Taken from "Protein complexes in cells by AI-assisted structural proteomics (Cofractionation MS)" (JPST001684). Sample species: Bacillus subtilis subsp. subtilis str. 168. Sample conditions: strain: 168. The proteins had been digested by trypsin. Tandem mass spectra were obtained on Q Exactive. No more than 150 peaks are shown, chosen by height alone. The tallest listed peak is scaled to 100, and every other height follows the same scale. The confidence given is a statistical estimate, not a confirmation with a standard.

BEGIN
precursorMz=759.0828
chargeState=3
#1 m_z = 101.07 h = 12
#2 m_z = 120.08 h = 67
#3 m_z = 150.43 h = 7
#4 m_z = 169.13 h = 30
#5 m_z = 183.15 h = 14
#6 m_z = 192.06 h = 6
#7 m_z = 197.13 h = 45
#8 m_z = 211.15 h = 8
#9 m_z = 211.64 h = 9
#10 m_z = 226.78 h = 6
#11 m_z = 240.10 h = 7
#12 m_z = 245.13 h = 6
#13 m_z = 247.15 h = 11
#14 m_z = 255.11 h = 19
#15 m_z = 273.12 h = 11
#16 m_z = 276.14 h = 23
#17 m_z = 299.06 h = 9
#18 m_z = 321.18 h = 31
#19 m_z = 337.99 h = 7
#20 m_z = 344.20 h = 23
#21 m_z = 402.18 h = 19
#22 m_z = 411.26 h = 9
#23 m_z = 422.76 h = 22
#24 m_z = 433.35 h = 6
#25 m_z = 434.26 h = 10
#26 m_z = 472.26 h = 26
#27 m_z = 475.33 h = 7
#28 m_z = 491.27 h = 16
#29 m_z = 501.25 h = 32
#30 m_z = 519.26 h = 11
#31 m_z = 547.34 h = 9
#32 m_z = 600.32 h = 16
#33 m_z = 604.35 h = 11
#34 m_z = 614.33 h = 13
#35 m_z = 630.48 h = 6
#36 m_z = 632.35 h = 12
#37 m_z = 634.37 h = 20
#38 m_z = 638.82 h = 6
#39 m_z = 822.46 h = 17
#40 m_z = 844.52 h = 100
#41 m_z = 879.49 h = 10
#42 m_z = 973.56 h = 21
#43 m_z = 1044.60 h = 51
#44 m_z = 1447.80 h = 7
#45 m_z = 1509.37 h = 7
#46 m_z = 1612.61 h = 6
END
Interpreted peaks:
y8 844.52
immonium F 120.08
y10 1044.60
PV internal 197.13
b6-H2O 501.25
y3 321.18
PV-CO internal 169.13
PVFQ internal 472.26
FQ internal 276.14
PVF internal 344.20
y8(2+) 422.76
y9 973.56
y6 634.37
b5-H2O 402.18
b4-H2O 255.11
y15(2+) 822.46
PVFQQ internal 600.32
LP-CO internal 183.15
b7-H2O 614.33
b7 632.35
immonium Q 101.07
FV internal 247.15
a7 604.35
b6 519.26
b4 273.12
y4 434.26
y5 547.34
PLSL internal 411.26
LP internal 211.15
y13 1447.80
Proposed sequence: GGGTFVLPVFQQAEPLSLLSSK (0.99)
Modified residues: none; Theoretical neutral mass: 2274.2260 Da; Precursor error: +0.3 ppm; Intensity explained: 85%; Bond coverage: 11 of 21; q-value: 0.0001; Organism: Bacillus subtilis; Measured neutral mass: 2274.227 Da; Stretches of unproven order: G1-T4, F5-V6, P8-V9, F10-Q12, P15-L16, S20-K22